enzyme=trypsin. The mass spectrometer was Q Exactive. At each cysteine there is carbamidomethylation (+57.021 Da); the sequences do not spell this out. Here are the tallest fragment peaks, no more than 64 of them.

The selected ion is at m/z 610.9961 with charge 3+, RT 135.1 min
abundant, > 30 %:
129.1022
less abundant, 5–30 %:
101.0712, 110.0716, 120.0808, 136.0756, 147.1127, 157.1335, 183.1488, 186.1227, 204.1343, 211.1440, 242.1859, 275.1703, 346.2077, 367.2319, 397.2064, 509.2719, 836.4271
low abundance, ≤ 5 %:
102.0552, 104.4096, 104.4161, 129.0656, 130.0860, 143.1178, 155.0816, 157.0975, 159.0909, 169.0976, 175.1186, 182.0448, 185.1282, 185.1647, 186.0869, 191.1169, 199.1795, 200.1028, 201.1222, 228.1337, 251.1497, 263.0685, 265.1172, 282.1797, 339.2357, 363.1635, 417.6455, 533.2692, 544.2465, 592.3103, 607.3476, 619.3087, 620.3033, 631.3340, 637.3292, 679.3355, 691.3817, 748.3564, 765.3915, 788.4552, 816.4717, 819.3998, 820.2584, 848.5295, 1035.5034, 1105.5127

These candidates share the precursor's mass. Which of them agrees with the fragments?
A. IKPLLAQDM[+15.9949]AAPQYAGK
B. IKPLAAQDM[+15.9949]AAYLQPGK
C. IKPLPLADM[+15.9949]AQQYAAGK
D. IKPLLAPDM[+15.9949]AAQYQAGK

Final answer: C, IKPLPLADM[+15.9949]AQQYAAGK. How many b and y ions match? 5 for A, 5 for B, 11 for C and 8 for D.

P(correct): 0.99
Interpreted peaks:
  101.07 imm Q
  129.10 y1-H2O
  130.09 y1-NH3
  136.08 imm Y
  147.11 y1
  186.12 y2-H2O
  200.10 int(AAG)
  204.13 y2
  242.19 b2
  275.17 y3
  282.18 int(PLA)
  339.24 b3
  346.21 y4
  363.16 int(QYA)
  397.21 int(PLAD)
  509.27 y5
  544.25 int(PLADM[+15.9949])
  607.35 int(PLPLAD)
  620.30 y6-NH3
  637.33 y6
  748.36 y7-NH3
  765.39 y7
  819.40 y8-NH3
  836.43 y8
  848.53 b8